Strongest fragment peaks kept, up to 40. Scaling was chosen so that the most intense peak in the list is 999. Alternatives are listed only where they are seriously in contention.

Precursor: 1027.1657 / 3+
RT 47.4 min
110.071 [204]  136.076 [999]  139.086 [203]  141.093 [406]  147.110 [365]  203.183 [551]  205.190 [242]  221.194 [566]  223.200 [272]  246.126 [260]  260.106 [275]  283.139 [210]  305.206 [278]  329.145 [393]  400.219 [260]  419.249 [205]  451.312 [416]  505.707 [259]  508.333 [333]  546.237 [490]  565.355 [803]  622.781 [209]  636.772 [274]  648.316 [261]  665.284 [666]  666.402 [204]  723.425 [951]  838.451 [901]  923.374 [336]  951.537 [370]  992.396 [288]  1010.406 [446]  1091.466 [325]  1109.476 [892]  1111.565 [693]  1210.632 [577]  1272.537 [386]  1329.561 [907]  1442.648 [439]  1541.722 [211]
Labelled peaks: 451.312 y1 | 508.333 y2 | 565.355 y3 | 666.402 y4 | 723.425 y5 | 838.451 y6 | 951.537 y7 | 1111.565 y8 | 1210.632 y9 | 419.249 b1 | 648.316 b3 | 923.374 b5 | 1010.406 b6 | 1109.476 b7 | 1272.537 b8 | 1329.561 b9 | 1442.648 b10 | 1541.722 b11 | 992.396 b6-H2O | 1091.466 b7-H2O | 260.106 internal VC(cam) | 329.145 internal VGDG | 136.076 immonium Y
Interpretation: (itraq8)-NNDC(cam)DSVYGIVGDGVVC(cam)IDGTGGK(itraq8) - 0.99
Modifications: an iTRAQ 8-plex tag on the N-terminus, carbamidomethylation on C4, carbamidomethylation on C17 and an iTRAQ 8-plex tag on K24 | Molecular formula: C114[13C]14H207N35[15N]2O46S2 | Calculated monoisotopic mass: 3078.4848 Da | Explained intensity: 67% | Source protein: chymotrypsin (chymotrypsin A, O18487) | Protein positions: 193-216 | Order not shown by the fragments: N2-D3, C4-D5, G12-V15

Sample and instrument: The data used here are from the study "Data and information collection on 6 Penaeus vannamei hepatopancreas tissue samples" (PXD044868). The sample was sourced from Penaeus vannamei. Conditions of this sample: material: hepatopancreas; treatment: white spot syndrome virus infection; time: 12 h post infection. Digestion of the proteins employed trypsin. Source instrument: Q Exactive HF.